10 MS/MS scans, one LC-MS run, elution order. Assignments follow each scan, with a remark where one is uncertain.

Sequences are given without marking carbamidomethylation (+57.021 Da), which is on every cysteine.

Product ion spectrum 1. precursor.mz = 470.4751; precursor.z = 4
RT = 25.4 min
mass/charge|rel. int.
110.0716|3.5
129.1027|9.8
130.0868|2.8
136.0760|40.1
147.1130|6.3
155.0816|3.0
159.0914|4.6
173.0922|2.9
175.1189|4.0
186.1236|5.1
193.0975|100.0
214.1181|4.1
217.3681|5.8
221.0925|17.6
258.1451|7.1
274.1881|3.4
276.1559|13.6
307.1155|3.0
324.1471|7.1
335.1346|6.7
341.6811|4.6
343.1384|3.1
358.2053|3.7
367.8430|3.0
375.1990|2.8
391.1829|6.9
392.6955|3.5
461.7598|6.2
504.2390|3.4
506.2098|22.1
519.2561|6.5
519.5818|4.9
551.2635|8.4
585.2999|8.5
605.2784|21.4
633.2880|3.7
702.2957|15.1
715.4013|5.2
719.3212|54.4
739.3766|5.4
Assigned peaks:
y(1) +R 175.1189
y(3) +AE 375.1990
y(4) +E 504.2390
y(5) +E 633.2880
y(9) 2+ 551.2635
y(9) 3+ 367.8430
y(13) 3+ 519.2561
b(2) +WH 324.1471
immonium H 110.0716
immonium W 159.0914
Peptide call: WHPDKNPENKEEAER
How sure: 90%
Mods: none | Calculated mass: 1877.8656 Da | Precursor mass error: +3.0 ppm | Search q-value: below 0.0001 | Neutral mass: 1877.871 Da

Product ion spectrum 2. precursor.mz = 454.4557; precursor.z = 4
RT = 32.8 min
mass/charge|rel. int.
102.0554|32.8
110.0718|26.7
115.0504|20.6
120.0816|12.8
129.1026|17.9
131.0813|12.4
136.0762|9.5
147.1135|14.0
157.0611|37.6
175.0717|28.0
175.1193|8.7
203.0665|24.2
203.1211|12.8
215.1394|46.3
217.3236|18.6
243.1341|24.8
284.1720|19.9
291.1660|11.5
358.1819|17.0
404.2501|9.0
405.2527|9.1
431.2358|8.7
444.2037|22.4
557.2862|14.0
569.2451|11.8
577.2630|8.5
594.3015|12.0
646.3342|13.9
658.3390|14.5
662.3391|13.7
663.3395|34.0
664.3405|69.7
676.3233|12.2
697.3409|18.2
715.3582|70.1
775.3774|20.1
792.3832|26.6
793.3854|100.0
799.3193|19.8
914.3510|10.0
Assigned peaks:
y(1) +K 147.1135
y(2) +H 284.1720
y(3) +C 444.2037
y(4) +L 557.2862
y(5) +T 658.3390
y(6) +G 715.3582
y(6) 2+ 358.1819
b(2) +SD 203.0665
y(1)-H2O 129.1026
y(6)-H2O 697.3409
a(2) 175.0717
immonium E 102.0554
immonium H 110.0718
Peptide call: SDTEHSTNEVGTLCHK
How sure: 90%
Mods: only the fixed ones | Calculated mass: 1813.7901 Da | Precursor mass error: +2.0 ppm | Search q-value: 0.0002 | Protein: Oxidation resistance protein 1 (OXR1, Q8N573) | Residues: 397-412 | Neutral mass: 1813.794 Da

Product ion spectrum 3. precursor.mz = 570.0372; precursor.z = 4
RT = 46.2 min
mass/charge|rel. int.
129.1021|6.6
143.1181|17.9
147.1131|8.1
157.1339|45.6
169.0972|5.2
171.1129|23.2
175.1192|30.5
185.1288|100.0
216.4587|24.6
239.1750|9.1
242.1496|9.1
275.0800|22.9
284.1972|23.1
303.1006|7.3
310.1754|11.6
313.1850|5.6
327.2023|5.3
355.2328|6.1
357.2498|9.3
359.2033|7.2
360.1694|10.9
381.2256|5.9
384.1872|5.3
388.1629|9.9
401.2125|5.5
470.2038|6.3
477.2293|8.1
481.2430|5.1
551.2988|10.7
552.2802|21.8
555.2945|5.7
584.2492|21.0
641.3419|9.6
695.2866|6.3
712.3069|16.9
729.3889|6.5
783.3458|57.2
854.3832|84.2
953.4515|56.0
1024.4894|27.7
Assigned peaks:
y(1) +R 175.1192
y(3) +PS 359.2033
y(10) 2+ 555.2945
a(2) 171.1129
a(3) 284.1972
Peptide call: TPIIEEEQNNAANTQKHPSR
How sure: 60%
Neutral mass: 2276.120 Da
Probable second peptide in the scan: IAVAAQNCYK, 2+, precursor 569.29. Ions: y(1) 147.1131, b(2) 185.1288, y(2) 310.1754, b(4) 355.2328, y(3) 470.2038, y(4) 584.2492, y(5) 712.3069, y(6) 783.3458, y(7) 854.3832, y(8) 953.4515, y(9) 1024.4894

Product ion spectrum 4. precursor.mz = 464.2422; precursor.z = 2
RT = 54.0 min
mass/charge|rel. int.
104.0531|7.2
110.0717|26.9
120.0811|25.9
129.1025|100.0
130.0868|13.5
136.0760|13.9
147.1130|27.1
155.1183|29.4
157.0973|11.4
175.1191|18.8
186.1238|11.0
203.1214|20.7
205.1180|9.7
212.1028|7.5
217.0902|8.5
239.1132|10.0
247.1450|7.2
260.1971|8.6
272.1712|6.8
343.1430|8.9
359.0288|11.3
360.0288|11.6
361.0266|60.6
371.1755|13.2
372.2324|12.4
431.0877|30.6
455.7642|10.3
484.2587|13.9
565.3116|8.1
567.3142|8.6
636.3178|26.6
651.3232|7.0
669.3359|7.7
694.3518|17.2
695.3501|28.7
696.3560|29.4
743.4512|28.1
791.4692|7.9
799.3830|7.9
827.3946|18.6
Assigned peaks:
y(1) +K 147.1130
y(5) 636.3178
y(6) +Y 799.3830
y(1)-H2O 129.1025
y(1)-NH3 130.0868
immonium M 104.0531
immonium F 120.0811
immonium Y 136.0760
Peptide call: KYPNMFK
How sure: 98%
Mods: none | Calculated mass: 926.4684 Da | Precursor mass error: +1.5 ppm | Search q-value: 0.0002 | Protein: Adenosylhomocysteinase 3 (AHCYL2, Q96HN2) | Residues: 321-327 | Neutral mass: 926.470 Da

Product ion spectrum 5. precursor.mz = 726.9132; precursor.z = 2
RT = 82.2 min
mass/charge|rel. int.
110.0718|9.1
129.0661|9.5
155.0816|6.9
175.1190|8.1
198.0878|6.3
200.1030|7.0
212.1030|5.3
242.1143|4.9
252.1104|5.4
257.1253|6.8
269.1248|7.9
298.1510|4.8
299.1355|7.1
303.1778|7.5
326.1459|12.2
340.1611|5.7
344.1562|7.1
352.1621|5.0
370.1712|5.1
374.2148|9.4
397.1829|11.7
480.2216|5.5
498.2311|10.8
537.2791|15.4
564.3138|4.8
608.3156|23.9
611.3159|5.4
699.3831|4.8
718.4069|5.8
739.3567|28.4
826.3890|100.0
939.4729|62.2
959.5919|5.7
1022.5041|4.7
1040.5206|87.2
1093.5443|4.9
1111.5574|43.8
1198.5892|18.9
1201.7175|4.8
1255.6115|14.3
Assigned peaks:
y(1) +R 175.1190
y(6) 718.4069
y(8) +IK 959.5919
y(10) +EI 1201.7175
b(2) +HN 252.1104
immonium H 110.0718
Peptide call: HNEIIKLETSIR
How sure: 90%
Mods: none | Calculated mass: 1451.8096 Da | Precursor mass error: +1.5 ppm | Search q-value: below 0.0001 | Protein: Syntaxin-1B (STX1B, P61266) | Residues: 198-209 | Neutral mass: 1451.812 Da
Probable second peptide in the scan: AGAGSATLSMAYAGAR, 2+, precursor 727.86. Ions: b(2) 129.0661, b(3) 200.1030, b(4) 257.1253, y(3) 303.1778, b(5) 344.1562, y(4) 374.2148, y(5) 537.2791, y(6) 608.3156, y(7) 739.3567, y(8) 826.3890, y(9) 939.4729, y(10) 1040.5206, y(11) 1111.5574, y(12) 1198.5892, y(13) 1255.6115

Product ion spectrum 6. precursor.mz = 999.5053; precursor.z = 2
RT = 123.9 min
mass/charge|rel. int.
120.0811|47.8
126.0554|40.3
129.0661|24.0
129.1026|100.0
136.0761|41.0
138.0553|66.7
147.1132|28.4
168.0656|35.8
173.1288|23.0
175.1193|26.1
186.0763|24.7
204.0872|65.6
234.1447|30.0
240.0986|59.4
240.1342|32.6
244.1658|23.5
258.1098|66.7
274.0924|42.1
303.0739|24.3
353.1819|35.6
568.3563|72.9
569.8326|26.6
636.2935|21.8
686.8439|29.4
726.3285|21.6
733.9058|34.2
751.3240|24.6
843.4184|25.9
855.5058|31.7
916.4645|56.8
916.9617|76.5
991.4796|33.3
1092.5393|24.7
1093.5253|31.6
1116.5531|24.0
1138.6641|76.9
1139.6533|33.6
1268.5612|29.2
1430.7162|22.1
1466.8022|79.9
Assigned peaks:
y(1) +K 147.1132
y(2) +S 234.1447
b(10) 1092.5393
y(1)-H2O 129.1026
b(13)-NH3 2+ 686.8439
Peptide call: SHSTHMNILAPTVMMISK
How sure: 55%
Not ruled out: PPEICENPRFIIDGANR - 10%
The fragments do not clearly separate these candidates.
Neutral mass: 1996.996 Da

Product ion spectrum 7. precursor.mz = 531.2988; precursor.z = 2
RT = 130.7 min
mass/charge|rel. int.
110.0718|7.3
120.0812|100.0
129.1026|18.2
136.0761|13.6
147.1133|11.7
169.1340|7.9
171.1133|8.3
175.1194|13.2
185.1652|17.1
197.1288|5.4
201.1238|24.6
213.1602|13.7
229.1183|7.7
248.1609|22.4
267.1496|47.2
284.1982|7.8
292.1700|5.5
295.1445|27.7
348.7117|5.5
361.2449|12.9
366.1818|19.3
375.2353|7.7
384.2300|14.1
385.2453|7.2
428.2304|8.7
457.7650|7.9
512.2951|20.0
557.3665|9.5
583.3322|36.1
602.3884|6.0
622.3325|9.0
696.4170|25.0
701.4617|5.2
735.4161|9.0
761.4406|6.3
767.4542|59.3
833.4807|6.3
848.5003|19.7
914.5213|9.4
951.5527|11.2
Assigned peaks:
y(1) +K 147.1133
y(5) 557.3665
y(7) +FE 833.4807
b(2) +DL 229.1183
y(1)-H2O 129.1026
a(2) 201.1238
immonium F 120.0812
Peptide call: DLFEPILSK
How sure: 90%
Mods: none | Calculated mass: 1060.5805 Da | Precursor mass error: +2.4 ppm | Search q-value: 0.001 | Protein: Inositol hexakisphosphate kinase 1 (IP6K1, Q92551) | Residues: 306-314 | Neutral mass: 1060.583 Da

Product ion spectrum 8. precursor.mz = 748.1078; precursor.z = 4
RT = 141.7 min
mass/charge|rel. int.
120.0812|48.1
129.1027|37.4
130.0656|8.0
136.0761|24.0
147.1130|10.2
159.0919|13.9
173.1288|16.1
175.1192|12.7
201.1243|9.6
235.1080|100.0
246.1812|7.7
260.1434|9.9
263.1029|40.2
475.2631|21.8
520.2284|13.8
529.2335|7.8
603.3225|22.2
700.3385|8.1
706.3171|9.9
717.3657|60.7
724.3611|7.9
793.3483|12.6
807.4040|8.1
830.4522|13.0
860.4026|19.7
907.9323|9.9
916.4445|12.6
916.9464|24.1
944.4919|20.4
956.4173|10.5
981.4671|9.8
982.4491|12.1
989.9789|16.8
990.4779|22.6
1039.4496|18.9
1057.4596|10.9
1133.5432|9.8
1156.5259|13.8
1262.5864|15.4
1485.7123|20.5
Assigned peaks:
y(1) +K 147.1130
y(2) +V 246.1812
y(5) +YWE 724.3611
y(9) 1133.5432
y(10) +E 1262.5864
y(15) 2+ 860.4026
y(16) 2+ +L 916.9464
b(6) 706.3171
b(7) +S 793.3483
b(8) +Y 956.4173
b(9) +T 1057.4596
b(9) 2+ 529.2335
b(10) +V 1156.5259
y(1)-H2O 129.1027
y(16)-H2O 2+ 907.9323
b(9)-H2O 1039.4496
b(9)-H2O 2+ 520.2284
immonium F 120.0812
immonium Y 136.0761
immonium W 159.0919
Peptide call: DRFTGESYTVLGDTAIESGQHYWEVK via the M+1 peak
How sure: 90%
Mods: none | Calculated mass: 2987.3937 Da | Neutral mass: 2988.402 Da (M+1 peak)
Probable second peptide in the scan: DFFSMKPEWENLNQSNVR, 3+, precursor 747.69. Ions: y(1) 175.1192, b(2) 263.1029, y(4) 475.2631, y(5) 603.3225, y(6) 717.3657, y(7) 830.4522, y(8) 944.4919, y(12) 1485.7123

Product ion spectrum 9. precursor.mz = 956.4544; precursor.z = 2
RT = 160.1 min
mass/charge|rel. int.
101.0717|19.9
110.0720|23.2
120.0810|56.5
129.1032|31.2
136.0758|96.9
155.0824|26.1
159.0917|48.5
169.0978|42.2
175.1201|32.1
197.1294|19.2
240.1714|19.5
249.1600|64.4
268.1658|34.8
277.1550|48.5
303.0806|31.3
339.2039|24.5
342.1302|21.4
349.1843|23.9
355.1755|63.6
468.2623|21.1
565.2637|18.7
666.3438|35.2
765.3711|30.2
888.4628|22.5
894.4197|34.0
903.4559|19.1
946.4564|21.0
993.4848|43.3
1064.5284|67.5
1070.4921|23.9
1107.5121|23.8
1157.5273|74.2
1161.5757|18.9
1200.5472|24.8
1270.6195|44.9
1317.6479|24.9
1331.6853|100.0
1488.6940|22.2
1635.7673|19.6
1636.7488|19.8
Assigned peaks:
y(1) +R 175.1201
y(10) 1070.4921
y(11) +S 1157.5273
y(12) +I 1270.6195
y(14) +SM 1488.6940
y(15) +F 1635.7673
b(2) +YI 277.1550
a(2) 249.1600
immonium F 120.0810
immonium Y 136.0758
Peptide call: YIFSMISDSSGVMVYGR
How sure: 90%
Mods: none | Calculated mass: 1910.8907 Da | Precursor mass error: +1.9 ppm | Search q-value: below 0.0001 | Protein: Dystrobrevin alpha (DTNA, Q9Y4J8) | Residues: 150-166 | Neutral mass: 1910.894 Da

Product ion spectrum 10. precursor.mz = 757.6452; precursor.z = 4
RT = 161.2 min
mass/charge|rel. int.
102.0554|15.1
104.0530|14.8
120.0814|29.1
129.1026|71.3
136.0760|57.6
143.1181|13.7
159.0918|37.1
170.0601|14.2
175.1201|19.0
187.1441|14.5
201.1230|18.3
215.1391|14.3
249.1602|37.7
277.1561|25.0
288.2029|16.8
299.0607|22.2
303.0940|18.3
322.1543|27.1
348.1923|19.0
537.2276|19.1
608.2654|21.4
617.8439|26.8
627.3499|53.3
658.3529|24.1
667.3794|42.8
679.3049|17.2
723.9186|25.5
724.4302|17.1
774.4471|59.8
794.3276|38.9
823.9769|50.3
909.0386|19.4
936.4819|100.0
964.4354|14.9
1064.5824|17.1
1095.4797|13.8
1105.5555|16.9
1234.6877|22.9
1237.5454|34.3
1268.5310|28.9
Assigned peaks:
y(1) +R 175.1201
y(8) 936.4819
y(9) +K 1064.5824
y(11) +GL 1234.6877
y(11) 2+ 617.8439
y(12) 2+ +V 667.3794
y(13) 2+ +I 723.9186
y(14) 2+ +T 774.4471
y(15) 2+ +V 823.9769
y(17) 2+ +GI 909.0386
b(11) 1268.5310
a(2) 322.1543
internal TI-CO 187.1441
internal VT 201.1230
internal TI 215.1391
immonium E 102.0554
immonium M 104.0530
immonium Y 136.0760
immonium W 159.0918
Peptide call: WYDAKEASMEGIVTIVGLKPETTYAVR
How sure: 90%
Mods: none | Calculated mass: 3026.5423 Da | Precursor mass error: +3.1 ppm | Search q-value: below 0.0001 | Protein: Neural cell adhesion molecule 1 (NCAM1, P13591) | Residues: 559-585 | Neutral mass: 3026.552 Da

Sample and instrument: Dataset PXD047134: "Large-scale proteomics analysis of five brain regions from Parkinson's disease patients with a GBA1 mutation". The sample was obtained from Homo sapiens. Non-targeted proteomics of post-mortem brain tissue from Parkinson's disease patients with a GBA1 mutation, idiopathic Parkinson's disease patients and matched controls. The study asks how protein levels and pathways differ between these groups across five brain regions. Tissue lysed in 5% SDS, S-Trap digestion with trypsin, nanoUPLC C18 (T3 HSS) 150 min gradient, Q Exactive HFX, data-dependent acquisition Top20. Experimental condition: material: brain tissue; clinical group: idiopathic Parkinson's disease. The sample was digested using trypsin. How were the ions fragmented? By HCD.